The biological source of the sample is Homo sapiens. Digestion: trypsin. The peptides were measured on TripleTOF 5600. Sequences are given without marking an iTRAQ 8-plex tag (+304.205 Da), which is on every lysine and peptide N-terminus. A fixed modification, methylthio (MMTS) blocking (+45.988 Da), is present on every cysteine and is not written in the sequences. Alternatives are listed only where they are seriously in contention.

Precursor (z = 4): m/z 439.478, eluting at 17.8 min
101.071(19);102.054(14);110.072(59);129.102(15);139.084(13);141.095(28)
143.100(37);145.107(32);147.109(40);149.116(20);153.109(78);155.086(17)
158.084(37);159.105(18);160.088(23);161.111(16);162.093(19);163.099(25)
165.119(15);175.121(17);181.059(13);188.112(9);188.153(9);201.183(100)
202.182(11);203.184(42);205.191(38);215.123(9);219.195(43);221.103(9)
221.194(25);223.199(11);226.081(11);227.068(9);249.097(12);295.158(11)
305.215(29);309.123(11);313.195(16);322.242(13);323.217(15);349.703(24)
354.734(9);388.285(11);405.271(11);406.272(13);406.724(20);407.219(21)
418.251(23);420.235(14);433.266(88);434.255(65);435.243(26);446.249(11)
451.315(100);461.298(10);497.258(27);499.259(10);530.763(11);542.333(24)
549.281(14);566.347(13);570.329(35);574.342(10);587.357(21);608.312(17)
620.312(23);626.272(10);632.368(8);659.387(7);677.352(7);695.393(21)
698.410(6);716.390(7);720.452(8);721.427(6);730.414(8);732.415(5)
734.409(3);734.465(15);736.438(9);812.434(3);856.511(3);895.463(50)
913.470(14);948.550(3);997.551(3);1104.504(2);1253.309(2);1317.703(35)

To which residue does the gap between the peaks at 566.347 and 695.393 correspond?
Observed 129.046, residue mass 129.043, matched to glutamate (E).

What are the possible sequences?
1. QHQNTM(ox)EDK (near certain)

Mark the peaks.
y1 451.315
b1 433.266
imm H 110.072
b5-H2O 895.463
b2 570.329
tag ion 305.215
b3++ 349.703
a2 542.333
y3 695.393
b4++ 406.724
imm Q 101.071
b5 913.470
imm E 102.054
y2 566.347
a1 405.271
b6++ 530.763
b4 812.434

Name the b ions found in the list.
b1, b2, b3, b4, b5 and b6.